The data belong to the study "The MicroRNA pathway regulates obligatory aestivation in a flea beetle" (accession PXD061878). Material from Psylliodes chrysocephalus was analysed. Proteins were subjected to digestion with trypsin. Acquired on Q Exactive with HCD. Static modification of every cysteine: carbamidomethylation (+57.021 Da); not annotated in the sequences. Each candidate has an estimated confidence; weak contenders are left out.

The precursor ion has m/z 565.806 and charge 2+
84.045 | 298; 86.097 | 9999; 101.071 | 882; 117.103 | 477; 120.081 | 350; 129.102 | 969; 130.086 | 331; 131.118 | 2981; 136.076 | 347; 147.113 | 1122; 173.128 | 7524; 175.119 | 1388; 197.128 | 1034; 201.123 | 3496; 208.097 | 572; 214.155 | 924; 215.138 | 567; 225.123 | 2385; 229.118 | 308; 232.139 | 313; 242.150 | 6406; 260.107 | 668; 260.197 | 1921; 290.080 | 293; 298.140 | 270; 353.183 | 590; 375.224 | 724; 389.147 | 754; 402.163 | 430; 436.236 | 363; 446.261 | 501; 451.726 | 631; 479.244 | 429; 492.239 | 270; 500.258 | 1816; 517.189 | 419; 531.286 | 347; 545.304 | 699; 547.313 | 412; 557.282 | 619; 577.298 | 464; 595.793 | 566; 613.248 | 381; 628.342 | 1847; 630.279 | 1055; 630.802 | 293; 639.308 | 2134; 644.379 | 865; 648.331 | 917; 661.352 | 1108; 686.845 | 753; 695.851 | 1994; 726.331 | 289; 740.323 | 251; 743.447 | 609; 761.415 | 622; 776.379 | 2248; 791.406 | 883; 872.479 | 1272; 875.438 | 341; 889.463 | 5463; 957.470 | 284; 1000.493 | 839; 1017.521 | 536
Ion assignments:
  84.045 immonium Q-17
  86.097 immonium L/I
  101.071 immonium Q
  129.102 y1-18
  130.086 y1-17
  147.113 y1
  201.123 internal ID-28
  214.155 a2
  225.123 b2-17
  229.118 internal ID
  242.150 b2
  260.197 y2
  375.224 y3
  402.163 internal DNTA
  446.261 y4
  500.258 y9-18^2
  547.313 y5
  661.352 y6
  776.379 y7
  889.463 y8
  1000.493 y9-17
  1017.521 y9
ID: IQIDNTADIK
Probability: 0.99
Molecular formula: C48H83N13O18 | Calculated monoisotopic mass: 1129.5979 Da | Explained intensity: 53% | Bonds covered: 9 of 9 | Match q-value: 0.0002 | Taxon: Psylliodes chrysocephalus | Order taken from the database: none